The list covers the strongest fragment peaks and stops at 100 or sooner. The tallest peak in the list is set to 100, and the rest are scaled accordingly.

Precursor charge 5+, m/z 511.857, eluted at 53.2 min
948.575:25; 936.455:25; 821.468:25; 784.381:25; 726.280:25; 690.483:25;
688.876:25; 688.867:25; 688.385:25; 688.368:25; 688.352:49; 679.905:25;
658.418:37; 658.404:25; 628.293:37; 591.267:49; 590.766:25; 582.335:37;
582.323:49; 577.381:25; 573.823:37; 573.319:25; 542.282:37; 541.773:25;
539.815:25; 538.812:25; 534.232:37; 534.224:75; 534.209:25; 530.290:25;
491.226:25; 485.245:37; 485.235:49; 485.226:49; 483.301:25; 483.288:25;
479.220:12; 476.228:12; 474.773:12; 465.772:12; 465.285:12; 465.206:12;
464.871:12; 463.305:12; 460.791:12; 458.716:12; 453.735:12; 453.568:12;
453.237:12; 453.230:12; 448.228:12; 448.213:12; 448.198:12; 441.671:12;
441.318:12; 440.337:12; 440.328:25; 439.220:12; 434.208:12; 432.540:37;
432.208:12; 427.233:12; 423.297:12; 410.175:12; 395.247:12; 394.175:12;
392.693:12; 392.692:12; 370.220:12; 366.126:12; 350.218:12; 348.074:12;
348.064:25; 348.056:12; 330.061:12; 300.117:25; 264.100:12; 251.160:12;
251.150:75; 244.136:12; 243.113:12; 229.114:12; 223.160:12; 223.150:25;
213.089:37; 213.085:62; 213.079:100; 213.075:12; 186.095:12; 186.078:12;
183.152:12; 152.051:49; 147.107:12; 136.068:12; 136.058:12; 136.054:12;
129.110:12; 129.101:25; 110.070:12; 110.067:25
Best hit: KVLVHIEEQSPDIGQGVHGM[Oxidation]GT[Phospho]K
Probability: 99%
Chemical formula: C106H176N31O38PS | Cleavages seen: 7 of 22 | From protein: S-adenosylmethionine synthase (METM, A8HYU5) | Protein positions: 94-116 | Stretches of unproven order: K1-V4, I6-E8, P11-D12, G14-K23
Fragment matches: 534.224 -> y10++ | 485.235 -> y10-H3PO4++ | 582.323 -> b10++ | 573.823 -> b10-NH3++ | 628.293 -> y6-H3PO4 | 300.117 -> int SPD | 440.328 -> b4 | 491.226 -> y5-H3PO4 | 530.290 -> b9-NH3++ | 538.812 -> b9++ | 541.773 -> y11-H3PO4++ | 573.319 -> b10-H2O++ | 577.381 -> b5 | 590.766 -> y11++ | 688.368 -> b12++ | 688.867 -> b12++ isotope | 784.381 -> y8-H3PO4 | 110.070 -> immonium H | 350.218 -> int LVH | 392.692 -> y8-H3PO4++ | 394.175 -> y11+++ | 423.297 -> b4-NH3 | 434.208 -> y4-H3PO4 | 463.305 -> int LVHI | 464.871 -> y13+++ | 465.206 -> y13+++ isotope | 465.772 -> b8-H2O++ | 474.773 -> b8++

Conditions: The origin of the sample is Chlamydomonas reinhardtii. The peptides come from proteins digested with trypsin. Source instrument: TripleTOF 5600.